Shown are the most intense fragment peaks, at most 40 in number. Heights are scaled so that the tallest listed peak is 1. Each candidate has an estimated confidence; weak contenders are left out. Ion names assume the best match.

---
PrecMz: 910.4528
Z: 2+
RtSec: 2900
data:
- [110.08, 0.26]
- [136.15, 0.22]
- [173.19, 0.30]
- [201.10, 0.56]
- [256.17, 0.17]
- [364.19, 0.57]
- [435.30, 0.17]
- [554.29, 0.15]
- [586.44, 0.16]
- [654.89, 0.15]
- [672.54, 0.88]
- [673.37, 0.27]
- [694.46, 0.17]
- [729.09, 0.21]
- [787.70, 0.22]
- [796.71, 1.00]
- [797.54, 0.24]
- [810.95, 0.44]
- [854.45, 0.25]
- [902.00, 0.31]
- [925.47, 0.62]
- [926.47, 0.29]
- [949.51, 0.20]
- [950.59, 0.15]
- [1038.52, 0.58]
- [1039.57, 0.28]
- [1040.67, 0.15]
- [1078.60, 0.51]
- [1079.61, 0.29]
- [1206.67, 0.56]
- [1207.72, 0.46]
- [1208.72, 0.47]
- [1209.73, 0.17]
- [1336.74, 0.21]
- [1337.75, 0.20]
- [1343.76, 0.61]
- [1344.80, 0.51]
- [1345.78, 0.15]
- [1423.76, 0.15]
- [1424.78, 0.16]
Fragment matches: 110.08 -> imm. H, 136.15 -> imm. Y, 173.19 -> a2, 201.10 -> b2, 364.19 -> b3, 435.30 -> y3, 586.44 -> a5, 672.54 -> y10++, 729.09 -> y11++, 854.45 -> b7-NH3, 949.51 -> y7, 950.59 -> y7 13C, 1078.60 -> y8, 1079.61 -> y8 13C, 1206.67 -> y9, 1207.72 -> y9 13C, 1343.76 -> y10, 1344.80 -> y10 13C
Sequence: TVYIHQEQEQELFR, very strong, 99%
Elemental formula: C81H122N22O26
Theoretical neutral mass: 1818.8901 Da
Precursor error: +0.5 ppm
Backbone bonds with an ion: 7 of 13
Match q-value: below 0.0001
Protein's organism: Toxoplasma gondii

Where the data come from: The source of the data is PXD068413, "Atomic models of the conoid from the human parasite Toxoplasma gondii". This sample is of Toxoplasma gondii origin. Peptides were produced with trypsin as the protease. Acquisition instrument: Orbitrap Eclipse. Fragment m/z values are accurate only to about 0.5.